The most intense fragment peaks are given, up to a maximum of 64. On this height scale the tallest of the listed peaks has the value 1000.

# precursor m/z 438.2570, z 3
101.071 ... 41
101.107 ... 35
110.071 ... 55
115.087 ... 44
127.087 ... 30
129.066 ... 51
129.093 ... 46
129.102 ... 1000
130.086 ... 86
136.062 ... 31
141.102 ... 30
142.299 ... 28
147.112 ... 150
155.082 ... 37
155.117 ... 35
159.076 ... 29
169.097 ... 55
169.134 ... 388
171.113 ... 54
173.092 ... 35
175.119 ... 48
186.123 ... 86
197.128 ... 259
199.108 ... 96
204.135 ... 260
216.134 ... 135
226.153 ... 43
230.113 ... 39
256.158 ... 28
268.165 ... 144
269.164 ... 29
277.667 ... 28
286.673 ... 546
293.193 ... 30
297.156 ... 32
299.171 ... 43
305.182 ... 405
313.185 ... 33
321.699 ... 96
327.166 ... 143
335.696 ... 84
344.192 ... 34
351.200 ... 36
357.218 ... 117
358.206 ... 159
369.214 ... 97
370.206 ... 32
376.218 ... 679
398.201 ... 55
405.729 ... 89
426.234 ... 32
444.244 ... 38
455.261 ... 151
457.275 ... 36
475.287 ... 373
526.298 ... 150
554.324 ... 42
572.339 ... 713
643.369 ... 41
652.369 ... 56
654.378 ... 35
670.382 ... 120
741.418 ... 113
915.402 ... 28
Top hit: SKKPTGAAPVATGK (99%)
Mods: none
Chemical formula: C57H101N17O18
Backbone bonds with an ion: 8 of 13
From protein: Nuclear segregation protein (NCU05304, Q7S8Z6)
Residues: 369-382
Taxon: Neurospora crassa
Order taken from the database: S1-K2, K3-A7
Interpreted peaks: 147.112 [y1]; 204.135 [y2]; 305.182 [y3]; 376.218 [y4]; 475.287 [y5]; 572.339 [y6]; 286.673 [y6++]; 643.369 [y7]; 216.134 [b2]; 670.382 [b7]; 335.696 [b7++]; 741.418 [b8]; 129.102 [y1-H2O]; 130.086 [y1-NH3]; 186.123 [y2-H2O]; 358.206 [y4-H2O]; 457.275 [y5-H2O]; 554.324 [y6-H2O]; 277.667 [y6-H2O++]; 313.185 [y7-H2O++]; 199.108 [b2-NH3]; 652.369 [b7-H2O]; 101.071 [internal-GA-CO]; 129.066 [internal-GA]; 141.102 [internal-AP-CO]; 155.082 [internal-AT-H2O]; 159.076 [internal-TG]; 169.097 [internal-AP]; 169.134 [internal-PV-CO]; 171.113 [internal-VA]; 173.092 [internal-AT]; 197.128 [internal-PV]; 226.153 [internal-KP]; 230.113 [internal-TGA]; 268.165 [internal-APV]; 297.156 [internal-GAAP]; 327.166 [internal-PTGA]; 369.214 [internal-PVAT]; 398.201 [internal-PTGAA]; 426.234 [internal-PVATG]; 101.107 [Imm-K]

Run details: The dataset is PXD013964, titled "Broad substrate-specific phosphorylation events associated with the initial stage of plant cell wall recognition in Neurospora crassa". The specimen is from Neurospora crassa. Sample conditions: strain: FGSC 2489; genotype: wild type; medium: Vogel's salts, pre-grown on 2% sucrose; treatment: glucomannodextrins; dose: 2 mM; time: 2 minute. Proteins were proteolysed with trypsin. The mass spectrometer used for acquisition was Q Exactive.